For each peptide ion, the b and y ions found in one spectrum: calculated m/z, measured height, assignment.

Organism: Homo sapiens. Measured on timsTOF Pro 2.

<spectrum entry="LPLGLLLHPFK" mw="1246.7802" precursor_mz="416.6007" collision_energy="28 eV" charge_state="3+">
<mz_array>1037.651 924.567 867.545 754.461 641.377 607.418 528.293 519.329 494.334 462.787 434.276 391.234 381.250 377.734 294.181</mz_array>
<intensity_array>10.4 97.7 35.8 24.1 42.5 46.7 33.0 66.5 40.1 71.7 36.8 52.8 100.0 47.6 67.4</intensity_array>
<label>"y(9)" "y(8)" "y(7)" "y(6)" "y(5)" "b(6)" "y(4)" "y(9)^2" "b(5)" "y(8)^2" "y(7)^2" "y(3)" "b(4)" "y(6)^2" "y(2)"</label>
</spectrum>

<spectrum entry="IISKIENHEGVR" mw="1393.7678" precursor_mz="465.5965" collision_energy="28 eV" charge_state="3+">
<mz_array>1081.575 953.480 840.396 711.353 641.349 597.310 584.807 561.301 541.291 477.244 460.251 442.302 356.180 331.209</mz_array>
<intensity_array>19.3 16.3 58.0 35.7 40.3 39.3 100.0 3.0 43.0 49.3 32.0 33.0 35.7 32.0</intensity_array>
<label>"y(9)" "y(8)" "y(7)" "y(6)" "y(11)^2" "y(5)" "y(10)^2" "b(10)^2" "y(9)^2" "y(8)^2" "y(4)" "b(4)" "y(6)^2" "y(3)"</label>
</spectrum>

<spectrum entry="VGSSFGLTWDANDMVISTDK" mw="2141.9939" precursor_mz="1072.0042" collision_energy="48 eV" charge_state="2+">
<mz_array>1235.569 1208.546 1121.526 1093.519 1050.489 935.462 908.439 793.412 749.383 662.372 648.335 563.304 535.251 450.219</mz_array>
<intensity_array>52.7 77.4 67.7 31.2 62.4 51.6 63.4 64.5 77.4 70.9 46.2 74.2 100.0 47.3</intensity_array>
<label>"b(12)" "y(11)" "b(11)" "y(10)" "b(10)" "b(9)" "y(8)" "y(7)" "b(8)" "y(6)" "b(7)" "y(5)" "b(6)" "y(4)"</label>
</spectrum>

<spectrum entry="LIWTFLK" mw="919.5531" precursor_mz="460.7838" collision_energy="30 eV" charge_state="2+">
<mz_array>807.476 694.392 661.371 514.302 508.313 413.255 407.265 260.197 227.175</mz_array>
<intensity_array>26.6 100.0 6.9 10.2 18.1 11.3 33.9 13.6 10.2</intensity_array>
<label>"y(6)" "y(5)" "b(5)" "b(4)" "y(4)" "b(3)" "y(3)" "y(2)" "b(2)"</label>
</spectrum>

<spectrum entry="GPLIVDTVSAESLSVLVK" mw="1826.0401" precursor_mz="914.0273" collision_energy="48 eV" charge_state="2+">
<mz_array>1446.805 1347.737 1232.710 1131.662 1032.594 874.524 795.461 745.482 658.450 595.345 480.318 381.250 268.166</mz_array>
<intensity_array>33.6 19.7 49.2 18.0 52.4 61.5 24.6 74.6 100.0 85.3 46.7 70.5 97.6</intensity_array>
<label>"y(14)" "y(13)" "y(12)" "y(11)" "y(10)" "y(8)" "b(8)" "y(7)" "y(6)" "b(6)" "b(5)" "b(4)" "b(3)"</label>
</spectrum>

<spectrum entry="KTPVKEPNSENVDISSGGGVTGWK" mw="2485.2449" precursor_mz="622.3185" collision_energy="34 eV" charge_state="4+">
<mz_array>1438.717 1323.690 1224.622 1179.582 1163.569 1110.579 1048.542 998.503 981.536 935.458 920.458 902.429 894.504 848.426 819.920 776.404 761.394 719.862 704.373 683.409 662.349 647.351 631.822 612.815 590.330 555.793 554.366 491.272 491.261 468.233 426.271 390.214 352.690 342.208 333.192</mz_array>
<intensity_array>9.5 16.0 2.1 10.9 11.6 2.1 6.2 2.3 19.2 68.8 13.7 11.1 14.6 45.8 21.1 31.2 100.0 29.2 64.8 16.7 24.1 53.7 25.7 27.5 7.2 43.5 23.1 24.3 63.4 19.4 19.4 30.3 23.1 21.1 40.5</intensity_array>
<label>"b(13)" "b(12)" "b(11)" "y(23)^2" "y(12)" "b(10)" "y(11)" "b(20)^2" "b(9)" "y(10)" "b(18)^2" "y(18)^2" "b(8)" "y(9)" "b(15)^2" "b(14)^2" "y(8)" "b(13)^2" "y(7)" "b(6)" "b(12)^2" "y(6)" "y(13)^2" "b(11)^2" "y(5)" "b(10)^2" "b(5)" "b(9)^2" "y(4)" "y(10)^2" "b(4)" "y(3)" "y(7)^2" "b(6)^2" "y(2)"</label>
</spectrum>

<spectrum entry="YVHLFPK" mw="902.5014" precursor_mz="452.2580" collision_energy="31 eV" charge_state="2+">
<mz_array>740.445 660.350 641.377 513.282 504.318 400.198 391.234</mz_array>
<intensity_array>37.6 42.2 86.2 100.0 76.1 78.9 78.9</intensity_array>
<label>"y(6)" "b(5)" "y(5)" "b(4)" "y(4)" "b(3)" "y(3)"</label>
</spectrum>

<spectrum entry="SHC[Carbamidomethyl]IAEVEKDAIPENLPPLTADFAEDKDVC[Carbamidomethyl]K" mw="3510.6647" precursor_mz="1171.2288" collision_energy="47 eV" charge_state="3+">
<mz_array>1274.623 1172.080 1169.526 1080.020 964.440 893.403 853.409 797.361 698.293</mz_array>
<intensity_array>98.0 100.0 38.6 78.2 9.9 8.9 79.2 89.1 93.1</intensity_array>
<label>"b(23)^2" "y(21)^2" "b(10)" "y(19)^2" "y(8)" "y(7)" "y(15)^2" "b(7)" "b(6)"</label>
</spectrum>

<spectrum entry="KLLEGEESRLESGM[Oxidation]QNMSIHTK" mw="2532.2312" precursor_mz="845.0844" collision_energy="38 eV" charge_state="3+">
<mz_array>1249.566 1203.075 1146.533 1143.546 1089.991 1025.470 932.438 886.452 867.917 824.401 799.420 484.313 248.160</mz_array>
<intensity_array>7.4 53.3 63.9 73.8 45.1 100.0 71.3 31.2 95.1 86.1 18.0 65.6 91.8</intensity_array>
<label>"y(11)" "y(21)^2" "y(20)^2" "b(20)^2" "y(19)^2" "y(18)^2" "y(16)^2" "b(8)" "y(15)^2" "y(14)^2" "b(7)" "b(4)" "y(2)"</label>
</spectrum>

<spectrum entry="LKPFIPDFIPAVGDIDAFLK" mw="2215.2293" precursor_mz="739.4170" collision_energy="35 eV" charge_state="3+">
<mz_array>1145.620 1071.624 958.540 878.462 812.461 593.329 573.314 479.773</mz_array>
<intensity_array>26.4 54.5 16.5 41.3 44.6 41.3 100.0 87.6</intensity_array>
<label>"y(11)" "b(9)" "b(8)" "y(8)" "b(15)^2" "y(5)" "y(11)^2" "b(8)^2"</label>
</spectrum>

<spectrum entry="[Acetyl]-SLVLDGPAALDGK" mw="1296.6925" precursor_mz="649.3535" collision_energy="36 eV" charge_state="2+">
<mz_array>1055.573 866.462 627.335 570.313 432.245 342.202 243.134</mz_array>
<intensity_array>11.8 65.0 38.7 53.8 100.0 36.0 68.8</intensity_array>
<label>"y(11)" "b(9)" "b(6)" "b(5)" "y(4)" "b(3)" "b(2)"</label>
</spectrum>

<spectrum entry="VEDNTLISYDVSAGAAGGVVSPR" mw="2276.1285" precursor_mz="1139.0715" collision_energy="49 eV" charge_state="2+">
<mz_array>1606.760 1535.722 1492.739 1407.664 1405.707 1249.595 1242.644 1150.526 1127.617 1035.499 1028.548 941.516 872.436 870.479 813.458 785.404 742.421 672.320 671.383 614.362 559.236 557.341 458.272 359.204</mz_array>
<intensity_array>37.0 48.9 43.5 5.4 30.4 15.8 56.0 46.2 34.2 52.2 36.4 26.6 36.4 43.5 42.9 67.4 46.7 35.9 43.5 43.5 39.1 14.1 100.0 61.4</intensity_array>
<label>"b(16)" "b(15)" "y(16)" "b(13)" "y(15)" "b(11)" "y(14)" "b(10)" "y(13)" "b(9)" "y(12)" "y(11)" "b(8)" "y(10)" "y(9)" "b(7)" "y(8)" "b(6)" "y(7)" "y(6)" "b(5)" "y(5)" "y(4)" "y(3)"</label>
</spectrum>

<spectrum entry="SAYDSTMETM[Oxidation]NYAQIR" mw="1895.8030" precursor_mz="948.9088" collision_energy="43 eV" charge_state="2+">
<mz_array>1609.615 1575.678 1481.556 1373.619 1272.571 1247.455 1141.531 1133.413 1012.488 986.377 911.440 885.329 764.405 756.287 650.362 625.246 524.199 487.299 437.167 416.262 322.140 288.203</mz_array>
<intensity_array>73.4 52.3 8.3 39.5 56.9 19.3 29.3 60.5 54.2 69.7 63.3 33.0 64.2 56.0 46.8 74.3 79.8 46.8 100.0 86.2 53.2 30.3</intensity_array>
<label>"b(14)" "y(13)" "b(13)" "y(11)" "y(10)" "b(11)" "y(9)" "b(10)" "y(8)" "b(9)" "y(7)" "b(8)" "y(6)" "b(7)" "y(5)" "b(6)" "b(5)" "y(4)" "b(4)" "y(3)" "b(3)" "y(2)"</label>
</spectrum>

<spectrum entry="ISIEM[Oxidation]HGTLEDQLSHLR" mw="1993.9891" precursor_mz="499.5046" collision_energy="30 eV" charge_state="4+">
<mz_array>1268.659 1211.638 1110.590 998.498 997.506 885.413 868.464 841.402 776.880 753.437 703.363 634.833 625.378 606.323 555.799 512.294 499.752 499.257 425.262 313.193 288.203 213.135</mz_array>
<intensity_array>10.2 24.2 24.2 30.7 41.3 32.6 65.5 30.7 50.8 26.1 38.3 35.2 78.8 21.6 22.7 100.0 36.0 48.5 27.3 51.5 27.7 59.5</intensity_array>
<label>"y(11)" "y(10)" "y(9)" "b(9)" "y(8)" "b(8)" "y(7)" "y(14)^2" "y(13)^2" "y(6)" "y(12)^2" "y(11)^2" "y(5)" "y(10)^2" "y(9)^2" "y(4)" "b(9)^2" "y(8)^2" "y(3)" "y(5)^2" "y(2)" "y(3)^2"</label>
</spectrum>